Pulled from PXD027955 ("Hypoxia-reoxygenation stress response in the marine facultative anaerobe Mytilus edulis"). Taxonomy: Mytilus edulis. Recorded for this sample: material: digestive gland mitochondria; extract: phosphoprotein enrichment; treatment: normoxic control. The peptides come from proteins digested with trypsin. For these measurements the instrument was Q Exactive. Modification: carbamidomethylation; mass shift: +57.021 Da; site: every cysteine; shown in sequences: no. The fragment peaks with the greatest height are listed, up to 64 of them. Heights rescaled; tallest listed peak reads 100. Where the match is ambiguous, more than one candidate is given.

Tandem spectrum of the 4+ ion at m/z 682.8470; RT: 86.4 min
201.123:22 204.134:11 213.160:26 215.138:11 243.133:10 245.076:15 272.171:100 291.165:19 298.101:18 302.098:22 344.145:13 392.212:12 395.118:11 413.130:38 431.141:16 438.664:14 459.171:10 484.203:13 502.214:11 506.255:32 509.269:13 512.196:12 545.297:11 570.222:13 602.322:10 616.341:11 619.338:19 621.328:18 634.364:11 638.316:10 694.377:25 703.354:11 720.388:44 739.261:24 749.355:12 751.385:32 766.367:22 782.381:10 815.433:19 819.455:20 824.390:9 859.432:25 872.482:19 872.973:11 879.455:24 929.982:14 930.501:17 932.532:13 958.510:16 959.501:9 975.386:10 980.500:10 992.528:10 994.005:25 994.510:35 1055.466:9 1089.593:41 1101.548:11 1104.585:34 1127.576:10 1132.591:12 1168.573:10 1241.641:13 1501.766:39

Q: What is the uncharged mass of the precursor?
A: Result 2727.359 Da; calc: (m/z − 1.00728) × 4.

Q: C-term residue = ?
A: Residue: lysine (K).

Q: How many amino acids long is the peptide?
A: A total of 25 residues.

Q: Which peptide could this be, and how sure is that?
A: VIEGEDVEDIKPYHGDIVTINTSGK 99%

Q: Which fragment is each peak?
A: y7+ (720.388), y14+ (1501.766), y18++ isotope (994.510), y11+ (1104.585), y14++ (751.385), y5+ (506.255), b2+ (213.160), y18++ (994.005), int. GED (302.098), y8+ (819.455), y3+ (291.165), y15++ (815.433), y6+ (619.338), y12++ (621.328), int. EGED (431.141), y12+ (1241.641), y9+ (932.532), int. EDV (344.145), y4+ (392.212), y2+ (204.134), y7-NH3+ (703.354), int. DVED (459.171)

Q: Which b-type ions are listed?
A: b2.